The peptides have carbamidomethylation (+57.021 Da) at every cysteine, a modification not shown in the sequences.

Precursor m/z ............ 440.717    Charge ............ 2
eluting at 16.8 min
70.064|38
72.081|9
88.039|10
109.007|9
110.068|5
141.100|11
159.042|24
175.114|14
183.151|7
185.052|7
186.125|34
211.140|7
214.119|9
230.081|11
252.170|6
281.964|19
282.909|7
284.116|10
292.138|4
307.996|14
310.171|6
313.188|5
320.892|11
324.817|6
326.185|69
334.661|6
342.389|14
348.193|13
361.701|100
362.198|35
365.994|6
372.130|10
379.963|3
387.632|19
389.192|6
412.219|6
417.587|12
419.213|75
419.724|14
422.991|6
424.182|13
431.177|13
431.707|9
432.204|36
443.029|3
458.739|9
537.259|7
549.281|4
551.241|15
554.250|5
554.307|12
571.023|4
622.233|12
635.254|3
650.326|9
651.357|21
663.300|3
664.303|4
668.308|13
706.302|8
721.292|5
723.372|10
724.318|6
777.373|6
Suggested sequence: [Carbamyl]-DAPLHER
Certainty: 0.75
Observed mass: 879.419 Da
What each peak is: 70.064 immonium P; 88.039 immonium D; 159.042 b1; 230.081 b2; 326.185 y5²⁺; 361.701 y6²⁺; 431.707 p-H2O²⁺; 432.204 p-NH3²⁺; 554.307 y4; 651.357 y5; 706.302 b6

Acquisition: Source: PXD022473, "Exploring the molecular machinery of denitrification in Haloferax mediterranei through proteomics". The sample originates from Haloferax mediterranei ATCC 33500. The study characterises the membrane proteome of the haloarchaeon Haloferax mediterranei grown anaerobically with nitrate (denitrifying conditions). Membranes were solubilised with Triton X-100 into micelles, which were enriched for denitrification enzymes by two anion-exchange chromatography steps, and the crude extract and eluates were analysed by LC-MS/MS. The sample: strain: R-4 (ATCC 33500); material: membrane fraction (detergent micelles); genotype: wild type; treatment: anaerobic with 50 mM nitrate (denitrifying); time: 6 days anaerobic incubation; medium: 20% salt water with 0.5% yeast extract; extract: Triton X-100 solubilised membrane proteins; method: reversed-phase peptide LC, positive ESI QTOF, Auto MS/MS. Peptides were produced with trypsin as the protease. Fragmentation technique: CID.